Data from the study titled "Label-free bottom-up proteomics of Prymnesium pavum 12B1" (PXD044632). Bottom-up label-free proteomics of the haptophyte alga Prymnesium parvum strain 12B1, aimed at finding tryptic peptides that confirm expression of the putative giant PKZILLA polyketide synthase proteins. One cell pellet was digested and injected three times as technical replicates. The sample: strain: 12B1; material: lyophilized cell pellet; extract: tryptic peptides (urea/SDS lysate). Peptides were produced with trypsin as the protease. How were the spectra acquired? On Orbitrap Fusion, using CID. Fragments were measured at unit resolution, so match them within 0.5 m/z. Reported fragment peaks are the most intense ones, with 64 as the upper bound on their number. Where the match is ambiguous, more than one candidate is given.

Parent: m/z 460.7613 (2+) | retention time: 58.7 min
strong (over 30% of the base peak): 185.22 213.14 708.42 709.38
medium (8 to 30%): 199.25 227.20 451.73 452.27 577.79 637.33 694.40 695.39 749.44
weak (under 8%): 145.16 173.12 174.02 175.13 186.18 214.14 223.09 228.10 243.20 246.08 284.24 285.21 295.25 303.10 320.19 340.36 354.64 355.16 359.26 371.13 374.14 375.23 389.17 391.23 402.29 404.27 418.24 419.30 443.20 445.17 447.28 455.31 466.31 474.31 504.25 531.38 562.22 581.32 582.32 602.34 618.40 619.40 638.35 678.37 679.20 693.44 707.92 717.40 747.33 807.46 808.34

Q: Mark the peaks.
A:
mz,ion
175.13,y(1) +R
359.26,y(3) +LA
474.31,y(4) +D
637.33,y(5) +Y
708.42,y(6) +A
807.46,y(7) +V
213.14,b(2) +LV
284.24,b(3) +A
447.28,b(4) +Y
185.22,a(2)
451.73,prec-H2O²⁺
638.35,y(5)+i
709.38,y(6)+i
808.34,y(7)+i

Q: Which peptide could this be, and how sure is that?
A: LVAYDLAR - 99%

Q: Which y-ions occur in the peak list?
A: y1, y3, y4, y5, y6 and y7.

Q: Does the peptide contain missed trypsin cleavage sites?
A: No missed sites.